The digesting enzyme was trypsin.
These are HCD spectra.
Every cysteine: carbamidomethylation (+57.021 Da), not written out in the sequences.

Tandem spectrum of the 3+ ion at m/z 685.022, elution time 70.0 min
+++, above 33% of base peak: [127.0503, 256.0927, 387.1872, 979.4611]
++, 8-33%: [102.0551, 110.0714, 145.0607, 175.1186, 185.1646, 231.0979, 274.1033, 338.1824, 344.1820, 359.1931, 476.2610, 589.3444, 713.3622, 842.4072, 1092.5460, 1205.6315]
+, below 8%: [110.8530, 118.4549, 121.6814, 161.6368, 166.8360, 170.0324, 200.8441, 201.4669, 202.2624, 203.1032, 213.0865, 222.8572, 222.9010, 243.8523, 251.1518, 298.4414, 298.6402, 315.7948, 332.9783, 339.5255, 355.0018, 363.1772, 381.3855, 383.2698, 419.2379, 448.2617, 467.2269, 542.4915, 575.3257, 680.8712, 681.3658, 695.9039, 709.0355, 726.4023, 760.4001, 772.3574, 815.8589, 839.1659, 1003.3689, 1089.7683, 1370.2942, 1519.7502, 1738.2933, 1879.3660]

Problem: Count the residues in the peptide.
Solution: Residue count: 17.

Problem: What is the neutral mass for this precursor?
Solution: Taking the proton mass 1.00728 off the m/z and then multiplying by 3 gives 2052.044 Da.

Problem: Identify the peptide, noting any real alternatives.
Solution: (carb)-TELVGPAHLIHEFVEYR
Probability: 99%

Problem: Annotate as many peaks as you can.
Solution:
immonium E	102.06
immonium H	110.07
b1	145.06
y1	175.12
HL internal	251.15
b2-H2O	256.09
b2	274.10
y2	338.18
a3	359.19
GPAH internal	363.18
b3	387.19
PAHL internal	419.24
y3	467.23
y5	713.36
y6	842.41
y7	979.46
y8	1092.55
y9	1205.63

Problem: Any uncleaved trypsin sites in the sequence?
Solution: No, none.

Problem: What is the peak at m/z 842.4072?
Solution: Peak at m/z 842.4072, assigned y6: the last 6 residues (EFVEYR), charge 1+.